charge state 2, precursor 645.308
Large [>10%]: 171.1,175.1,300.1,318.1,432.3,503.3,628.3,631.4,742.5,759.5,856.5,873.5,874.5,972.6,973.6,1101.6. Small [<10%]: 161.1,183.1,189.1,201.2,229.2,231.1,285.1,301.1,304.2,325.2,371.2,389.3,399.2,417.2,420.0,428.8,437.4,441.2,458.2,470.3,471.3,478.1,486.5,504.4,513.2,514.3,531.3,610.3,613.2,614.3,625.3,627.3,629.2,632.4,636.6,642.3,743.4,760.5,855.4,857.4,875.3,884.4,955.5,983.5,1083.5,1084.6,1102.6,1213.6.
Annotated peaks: 175.1 y1 | 304.2 y2 | 432.3 y3 | 503.3 y4 | 631.4 y5 | 759.5 y6 | 873.5 y7 | 437.4 y7^2 | 972.6 y8 | 1101.6 y9 | 189.1 b2 | 318.1 b3 | 417.2 b4 | 531.3 b5 | 614.3 y5-NH3 | 855.4 y7-H2O | 856.5 y7-NH3 | 955.5 y8-NH3 | 1083.5 y9-H2O | 1084.6 y9-NH3 | 171.1 b2-H2O | 300.1 b3-H2O | 399.2 b4-H2O | 514.3 b5-NH3 | 642.3 b6-NH3 | 161.1 a2 | 389.3 a4 | 504.4 y4 M+1 | 632.4 y5 M+1 | 760.5 y6 M+1 | 857.4 y7-NH3 M+1 | 874.5 y7 M+1 | 973.6 y8 M+1 | 1102.6 y9 M+1
Putative IDs: {"STEVNQQAQER": "99%"}
Molecular formula: C50H84N18O22
Share of listed intensity explained: 82%
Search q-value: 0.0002
Measured neutral mass: 1288.601 Da
Stretches of unproven order: S1-T2

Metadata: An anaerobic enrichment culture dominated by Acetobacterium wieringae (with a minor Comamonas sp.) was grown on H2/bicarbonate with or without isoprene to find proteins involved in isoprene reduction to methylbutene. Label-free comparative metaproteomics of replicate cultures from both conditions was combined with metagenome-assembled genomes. Peptides were generated by digestion with trypsin. Fragmentation by HCD; spectra measured on Orbitrap Fusion Lumos. Fragment masses are of low resolution, good to about 0.5 m/z.